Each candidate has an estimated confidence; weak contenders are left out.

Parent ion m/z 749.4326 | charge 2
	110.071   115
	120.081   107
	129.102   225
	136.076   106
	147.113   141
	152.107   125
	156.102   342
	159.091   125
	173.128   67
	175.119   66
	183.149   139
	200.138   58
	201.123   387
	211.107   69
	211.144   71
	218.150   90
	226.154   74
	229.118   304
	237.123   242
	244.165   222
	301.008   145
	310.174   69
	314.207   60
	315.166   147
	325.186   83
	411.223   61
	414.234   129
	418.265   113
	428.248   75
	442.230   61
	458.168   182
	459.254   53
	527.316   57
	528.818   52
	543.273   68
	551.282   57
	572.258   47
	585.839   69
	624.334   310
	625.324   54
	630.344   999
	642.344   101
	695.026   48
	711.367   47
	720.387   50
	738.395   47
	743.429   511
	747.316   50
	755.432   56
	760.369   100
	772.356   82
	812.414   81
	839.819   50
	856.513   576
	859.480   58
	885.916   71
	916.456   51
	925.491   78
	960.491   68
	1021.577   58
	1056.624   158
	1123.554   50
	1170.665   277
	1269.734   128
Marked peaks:
129.102  y(1)-H2O
147.113  y(1)
183.149  int(LP-CO)
200.138  y(2)-H2O
201.123  a(2)
211.107  b(2)-H2O
211.144  int(LP)
218.150  y(2)
229.118  b(2)
310.174  b(3)-H2O
314.207  y(3)-NH3
315.166  int(NK[Lactyl])
414.234  a(4)
418.265  y(4)
428.248  int(NK[Lactyl]L)
442.230  b(4)
527.316  int(VNK[Lactyl]L)
528.818  y(9) 2+
585.839  y(10) 2+
624.334  b(5)-H2O
625.324  b(5)-NH3
630.344  y(6)
642.344  b(5)
738.395  b(6)-NH3
743.429  y(7)
755.432  b(6)
856.513  y(8)
1056.624  y(9)
1170.665  y(10)
1269.734  y(11)
Sequence: EVVNK[Lactyl]LLPDSIAK
Estimated confidence: 90%
Alternative assignments: nothing close
Calculated monoisotopic mass: 1496.8450 Da
Precursor mass error: +3.8 ppm
Backbone bonds with an ion: 9 of 12
Residues whose order the peaks leave open: E1-V2, P8-D9, S10-I11

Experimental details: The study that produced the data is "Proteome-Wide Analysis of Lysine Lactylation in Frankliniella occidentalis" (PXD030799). Source species: Frankliniella sp. BIOUG14947-G11. Recorded for this sample: material: whole insect; extract: anti-lactyllysine immunoaffinity enrichment. The proteins were cleaved with trypsin. Instrument and fragmentation method: Q Exactive HF, HCD.